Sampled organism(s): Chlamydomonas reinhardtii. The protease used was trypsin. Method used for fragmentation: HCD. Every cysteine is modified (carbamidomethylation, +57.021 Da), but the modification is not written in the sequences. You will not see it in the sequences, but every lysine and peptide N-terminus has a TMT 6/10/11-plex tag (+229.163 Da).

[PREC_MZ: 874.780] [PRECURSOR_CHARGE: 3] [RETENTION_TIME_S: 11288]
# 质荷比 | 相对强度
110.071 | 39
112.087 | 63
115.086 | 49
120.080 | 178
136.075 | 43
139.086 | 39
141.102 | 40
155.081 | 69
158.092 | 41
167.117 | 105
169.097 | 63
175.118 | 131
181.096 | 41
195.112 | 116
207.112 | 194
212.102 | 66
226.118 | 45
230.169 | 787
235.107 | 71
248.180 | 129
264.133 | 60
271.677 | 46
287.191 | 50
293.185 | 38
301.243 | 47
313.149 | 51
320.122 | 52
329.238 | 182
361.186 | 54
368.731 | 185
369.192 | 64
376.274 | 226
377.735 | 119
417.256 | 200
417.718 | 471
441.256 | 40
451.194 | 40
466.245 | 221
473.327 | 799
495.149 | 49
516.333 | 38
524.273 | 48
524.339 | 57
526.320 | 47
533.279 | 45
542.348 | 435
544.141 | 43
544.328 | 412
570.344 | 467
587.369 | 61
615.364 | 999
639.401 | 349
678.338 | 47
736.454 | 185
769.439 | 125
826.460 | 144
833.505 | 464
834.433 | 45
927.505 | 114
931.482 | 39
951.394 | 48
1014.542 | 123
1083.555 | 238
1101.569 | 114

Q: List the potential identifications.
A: VSQAPGGTSSISFGDAPPPS[+79.9663]PK
Match confidence: firm

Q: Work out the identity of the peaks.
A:
- y1 +K, 376.274
- y2 +P, 473.327
- y4++ +PS[+79.9663], 369.192
- y5 +P, 834.433
- y5++, 417.718
- y6 +P, 931.482
- y6++, 466.245
- b1 +V, 329.238
- b3 +SQ, 544.328
- b4 +A, 615.364
- b6 +PG, 769.439
- b7 +G, 826.460
- b8 +T, 927.505
- b9 +S, 1014.542
- b10 +S, 1101.569
- y3-H3PO4, 542.348
- y3-H3PO4++, 271.677
- y4-H3PO4, 639.401
- y5-H3PO4, 736.454
- y5-H3PO4++, 368.731
- y6-H3PO4, 833.505
- y6-H3PO4++, 417.256
- b3-H2O, 526.320
- b10-H2O, 1083.555
- a1, 301.243
- a3, 516.333
- a4, 587.369
- internal-AP-CO, 141.102
- internal-PG, 155.081
- internal-PP-CO, 167.117
- internal-AP, 169.097
- internal-PP, 195.112
- internal-SF-CO, 207.112
- internal-PGG, 212.102
- internal-APG, 226.118
- internal-SF, 235.107
- internal-PGGT, 313.149
- internal-FGD, 320.122
- immonium F, 120.080
- intact tag, 230.169

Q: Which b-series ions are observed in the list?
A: b1, b3, b4, b6, b7, b8, b9 and b10.